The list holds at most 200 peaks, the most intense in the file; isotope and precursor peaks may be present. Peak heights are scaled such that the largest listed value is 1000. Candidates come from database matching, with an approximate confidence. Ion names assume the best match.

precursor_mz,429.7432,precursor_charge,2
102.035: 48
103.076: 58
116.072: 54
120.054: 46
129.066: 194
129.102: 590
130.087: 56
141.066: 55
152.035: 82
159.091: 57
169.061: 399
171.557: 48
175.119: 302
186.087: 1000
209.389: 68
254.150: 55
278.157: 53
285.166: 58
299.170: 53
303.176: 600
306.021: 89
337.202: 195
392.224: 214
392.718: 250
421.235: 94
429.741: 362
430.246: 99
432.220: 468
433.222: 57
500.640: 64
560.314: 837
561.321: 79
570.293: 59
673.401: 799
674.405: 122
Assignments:
- 175.119: y1+
- 303.176: y2+
- 432.220: y3+
- 560.314: y4+
- 673.401: y5+
- 337.202: y5++
- 186.087: b2+
- 299.170: b3+
- 285.166: y2-H2O+
- 392.224: y6-H2O++
- 392.718: y6-NH3++
- 169.061: b2-NH3+
- 421.235: precursor-NH3++
- 429.741: precursor++
- 430.246: precursor++ isotope
- 433.222: y3+ isotope
- 561.321: y4+ isotope
- 674.405: y5+ isotope
Candidate sequences:
1) GQLKEQR (near certain, 99%)
Molecular formula: C35H63N13O12
Calculated mass: 857.4719 Da
Precursor error: -0.1 ppm
Share of listed intensity explained: 78%
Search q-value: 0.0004
Source protein: Golgin subfamily A member 2 (GOLGA2, Q08379)
Location: 756-762
Organism: Homo sapiens
Observed mass: 857.472 Da
Residues the ladder does not order: G1-Q2

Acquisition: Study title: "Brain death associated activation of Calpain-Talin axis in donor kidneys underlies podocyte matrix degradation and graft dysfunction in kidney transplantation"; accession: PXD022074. Sample species: Homo sapiens. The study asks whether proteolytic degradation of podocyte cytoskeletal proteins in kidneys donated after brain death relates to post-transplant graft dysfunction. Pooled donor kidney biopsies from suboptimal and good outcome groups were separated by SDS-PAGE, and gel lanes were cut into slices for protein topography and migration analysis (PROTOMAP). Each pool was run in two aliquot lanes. Sample conditions: run type: fraction series; material: kidney cortex biopsy, pooled; fraction: gel slice 06. enzyme=trypsin. Which instrument? Q Exactive HF.